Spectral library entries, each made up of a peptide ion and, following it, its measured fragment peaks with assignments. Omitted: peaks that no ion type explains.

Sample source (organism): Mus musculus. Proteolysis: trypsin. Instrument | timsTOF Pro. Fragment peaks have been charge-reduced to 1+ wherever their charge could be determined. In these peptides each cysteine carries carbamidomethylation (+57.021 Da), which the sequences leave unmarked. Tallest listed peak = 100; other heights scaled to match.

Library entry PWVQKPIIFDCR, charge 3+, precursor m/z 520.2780
256.142 7 a_2
284.136 10 b_2
318.122 11 y_2-NH3
335.147 38 y_2
425.260 8 b_7^2
450.177 14 y_3
597.246 43 y_4
710.327 83 y_5
823.411 37 y_6
920.463 100 y_7
945.557 7 b_8-NH3
1048.554 16 y_8
1461.770 11 y_11
Conf.: very strong, 99%

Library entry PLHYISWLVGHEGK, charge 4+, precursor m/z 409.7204
246.122 10 SW-CO internal
274.117 21 SW internal
294.156 11 VGH internal
301.127 8 HY internal
315.165 16 y_3-H2O
324.128 32 GHE internal
330.188 5 b_3-H2O
333.176 22 y_3
348.202 83 b_3
407.238 5 LVGH internal
414.211 20 LHY internal
435.232 8 b_11^3
470.235 20 y_4
483.270 12 a_4
509.243 10 y_5-H2O
511.266 44 b_4
527.256 100 y_5
596.353 20 a_5
608.314 13 y_6-H2O
624.347 15 b_5
626.324 91 y_6
683.383 10 a_6
693.371 21 b_6-H2O
711.381 29 b_6
721.399 16 y_7-H2O
739.408 51 y_7
879.451 5 b_7-H2O
897.459 9 b_7
Conf.: very strong, 99%